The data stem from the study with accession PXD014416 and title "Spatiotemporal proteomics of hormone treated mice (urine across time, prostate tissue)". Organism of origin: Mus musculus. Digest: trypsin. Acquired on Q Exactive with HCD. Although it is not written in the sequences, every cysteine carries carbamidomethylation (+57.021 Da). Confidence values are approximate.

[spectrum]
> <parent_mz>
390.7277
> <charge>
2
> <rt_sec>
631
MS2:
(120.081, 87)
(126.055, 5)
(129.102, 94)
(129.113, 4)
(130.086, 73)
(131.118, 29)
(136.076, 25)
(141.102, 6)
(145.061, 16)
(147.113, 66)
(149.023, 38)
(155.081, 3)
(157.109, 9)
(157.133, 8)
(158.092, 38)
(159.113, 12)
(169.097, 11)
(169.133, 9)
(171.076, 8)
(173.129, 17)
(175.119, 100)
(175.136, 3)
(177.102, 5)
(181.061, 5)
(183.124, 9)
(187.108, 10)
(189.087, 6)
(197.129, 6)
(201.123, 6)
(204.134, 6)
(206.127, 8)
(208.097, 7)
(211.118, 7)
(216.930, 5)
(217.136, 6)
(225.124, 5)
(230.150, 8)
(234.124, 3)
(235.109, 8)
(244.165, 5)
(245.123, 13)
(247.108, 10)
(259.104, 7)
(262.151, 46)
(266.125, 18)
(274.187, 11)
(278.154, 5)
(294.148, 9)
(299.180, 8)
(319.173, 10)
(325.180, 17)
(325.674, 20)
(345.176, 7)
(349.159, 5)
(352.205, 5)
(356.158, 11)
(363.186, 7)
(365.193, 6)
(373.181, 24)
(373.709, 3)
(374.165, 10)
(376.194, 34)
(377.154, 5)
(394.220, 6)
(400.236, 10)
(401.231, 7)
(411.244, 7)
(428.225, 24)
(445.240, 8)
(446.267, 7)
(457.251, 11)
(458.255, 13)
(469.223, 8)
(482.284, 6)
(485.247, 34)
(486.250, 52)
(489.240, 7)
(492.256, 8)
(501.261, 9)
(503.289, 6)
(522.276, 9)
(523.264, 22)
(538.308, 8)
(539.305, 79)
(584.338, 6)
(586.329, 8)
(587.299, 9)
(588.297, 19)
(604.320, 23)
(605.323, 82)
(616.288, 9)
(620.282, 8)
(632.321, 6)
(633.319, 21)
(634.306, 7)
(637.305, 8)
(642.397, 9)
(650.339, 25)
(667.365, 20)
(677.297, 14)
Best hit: LQGAHVR 99%
PTMs: none
Elemental formula: C33H57N13O9
Calculated monoisotopic mass: 779.4402 Da
Mass error: +0.8 ppm
Backbone bonds with an ion: 6 of 6
From protein: Histidine--tRNA ligase, cytoplasmic (Hars1, Q61035)
Peak assignments: 175.119 (y(1)), 274.187 (y(2)), 411.244 (y(3)), 482.284 (y(4)), 539.305 (y(5)), 667.365 (y(6)), 157.109 (y(1)-H2O), 158.092 (y(1)-NH3), 394.220 (y(3)-NH3), 522.276 (y(5)-NH3), 650.339 (y(6)-NH3), 325.674 (y(6)-NH3^2), 225.124 (b(2)-NH3), 129.113 (immonium R)
Probably co-isolated: SGNFGGSR, 2+, precursor 391.18. Ions: 145.061 (b(2)), 259.104 (b(3)), 262.151 (y(2)), 319.173 (y(3)), 376.194 (y(4)), 523.264 (y(5)), 637.305 (y(6))